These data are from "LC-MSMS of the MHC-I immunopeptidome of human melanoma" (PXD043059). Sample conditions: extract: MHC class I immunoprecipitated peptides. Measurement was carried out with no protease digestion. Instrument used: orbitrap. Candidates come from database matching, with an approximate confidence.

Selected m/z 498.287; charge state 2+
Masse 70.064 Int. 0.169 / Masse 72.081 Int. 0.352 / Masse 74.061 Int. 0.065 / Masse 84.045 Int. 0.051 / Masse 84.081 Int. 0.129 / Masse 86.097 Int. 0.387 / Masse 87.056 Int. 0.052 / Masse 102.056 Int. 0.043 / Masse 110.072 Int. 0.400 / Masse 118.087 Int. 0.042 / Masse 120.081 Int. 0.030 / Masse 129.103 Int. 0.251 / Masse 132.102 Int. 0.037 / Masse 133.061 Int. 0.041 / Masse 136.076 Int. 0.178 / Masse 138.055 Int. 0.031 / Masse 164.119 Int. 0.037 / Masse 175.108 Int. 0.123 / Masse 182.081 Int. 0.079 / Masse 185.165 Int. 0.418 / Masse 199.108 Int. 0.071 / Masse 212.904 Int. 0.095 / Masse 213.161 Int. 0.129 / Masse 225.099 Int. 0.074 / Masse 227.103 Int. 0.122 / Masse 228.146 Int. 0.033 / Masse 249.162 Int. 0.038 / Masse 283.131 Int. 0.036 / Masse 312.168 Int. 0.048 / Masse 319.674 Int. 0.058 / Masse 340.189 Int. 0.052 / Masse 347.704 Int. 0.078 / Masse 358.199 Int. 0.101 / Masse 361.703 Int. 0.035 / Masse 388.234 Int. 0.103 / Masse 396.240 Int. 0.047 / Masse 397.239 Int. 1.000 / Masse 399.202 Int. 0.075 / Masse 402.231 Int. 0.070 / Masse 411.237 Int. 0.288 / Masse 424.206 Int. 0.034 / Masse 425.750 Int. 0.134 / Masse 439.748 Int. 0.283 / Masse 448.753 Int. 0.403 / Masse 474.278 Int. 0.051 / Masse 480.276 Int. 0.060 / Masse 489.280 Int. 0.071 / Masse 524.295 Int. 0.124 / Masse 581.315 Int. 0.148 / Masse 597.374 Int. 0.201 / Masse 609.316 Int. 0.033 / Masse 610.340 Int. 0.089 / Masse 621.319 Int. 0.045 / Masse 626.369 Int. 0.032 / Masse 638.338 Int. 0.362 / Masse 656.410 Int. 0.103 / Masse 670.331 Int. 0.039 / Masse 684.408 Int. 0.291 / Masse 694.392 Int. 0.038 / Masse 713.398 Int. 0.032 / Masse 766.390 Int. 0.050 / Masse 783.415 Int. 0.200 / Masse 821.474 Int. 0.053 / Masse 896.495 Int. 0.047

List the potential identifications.
VILRDSHGV [99%]

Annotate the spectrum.
a2 (185.165) | y8 2+ (448.753) | immonium H (110.072) | immonium L/I (86.097) | immonium V (72.081) | b6 (684.408) | b7 2+ (411.237) | b8 2+ (439.748) | b5 (597.374) | y7 (783.415) | b2 (213.161) | y2 (175.108) | a6 (656.410) | y4 (399.202) | int. SH (225.099) | precursor-H2O 2+ (489.280) | b7-H2O 2+ (402.231) | b7 (821.474) | y7-NH3 (766.390) | y3 (312.168) | y8 (896.495) | y1 (118.087) | y6 (670.331)

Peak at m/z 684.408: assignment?
mz=684.408; ion=b6; description=the first 6 residues (VILRDS), charge 1+

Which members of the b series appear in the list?
b2, b5, b6, b7 and b8.

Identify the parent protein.
Small ribosomal subunit protein uS15 (RPS13, P62277), residues 52 to 60.

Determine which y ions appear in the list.
y1, y2, y3, y4, y6, y7 and y8.